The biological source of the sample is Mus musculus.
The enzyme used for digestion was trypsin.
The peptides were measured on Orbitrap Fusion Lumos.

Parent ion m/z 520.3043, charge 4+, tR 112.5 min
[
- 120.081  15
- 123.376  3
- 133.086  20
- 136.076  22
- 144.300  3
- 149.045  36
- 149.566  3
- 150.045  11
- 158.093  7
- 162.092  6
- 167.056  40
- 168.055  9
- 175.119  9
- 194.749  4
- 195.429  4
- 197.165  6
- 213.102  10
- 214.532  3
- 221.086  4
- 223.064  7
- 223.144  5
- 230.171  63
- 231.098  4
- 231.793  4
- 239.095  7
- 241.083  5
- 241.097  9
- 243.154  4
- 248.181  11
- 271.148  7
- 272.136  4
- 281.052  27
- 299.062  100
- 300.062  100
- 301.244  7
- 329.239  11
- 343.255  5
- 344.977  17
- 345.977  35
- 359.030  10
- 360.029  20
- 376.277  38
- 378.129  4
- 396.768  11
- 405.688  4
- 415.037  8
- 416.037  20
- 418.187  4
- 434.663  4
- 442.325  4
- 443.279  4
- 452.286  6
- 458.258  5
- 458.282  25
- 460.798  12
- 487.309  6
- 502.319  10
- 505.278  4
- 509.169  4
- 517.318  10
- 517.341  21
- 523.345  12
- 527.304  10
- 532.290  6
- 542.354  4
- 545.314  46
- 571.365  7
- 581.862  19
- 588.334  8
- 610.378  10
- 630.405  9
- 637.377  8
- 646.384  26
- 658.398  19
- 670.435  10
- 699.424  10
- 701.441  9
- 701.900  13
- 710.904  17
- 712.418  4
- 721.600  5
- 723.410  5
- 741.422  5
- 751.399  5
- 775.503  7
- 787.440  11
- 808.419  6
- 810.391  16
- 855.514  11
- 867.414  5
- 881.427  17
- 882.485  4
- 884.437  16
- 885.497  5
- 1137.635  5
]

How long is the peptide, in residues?
Its length is 13 residues.

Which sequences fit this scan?
(tmt)-VESLEEEIQFLRK(tmt)
P(correct): 99%

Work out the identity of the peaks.
- 376.277: y1
- 396.768: y4^2
- 460.798: y5^2
- 517.341: y6^2
- 581.862: y7^2
- 646.384: y8^2
- 710.904: y9^2
- 329.239: b1
- 458.282: b2
- 545.314: b3
- 658.398: b4
- 787.440: b5
- 775.503: y4-17
- 452.286: y5-17^2
- 637.377: y8-18^2
- 701.900: y9-18^2
- 527.304: b3-18
- 301.244: a1
- 517.318: a3
- 630.405: a4
- 120.081: imm F
- 230.171: intact tag

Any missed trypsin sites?
Missed sites: 1, after R12.

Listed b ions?
b1, b2, b3, b4 and b5.

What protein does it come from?
Glial fibrillary acidic protein (Gfap, P03995), residues 187 to 199.

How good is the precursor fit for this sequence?
Using the theoretical m/z of 520.3029, one obtains an error of +2.7 ppm.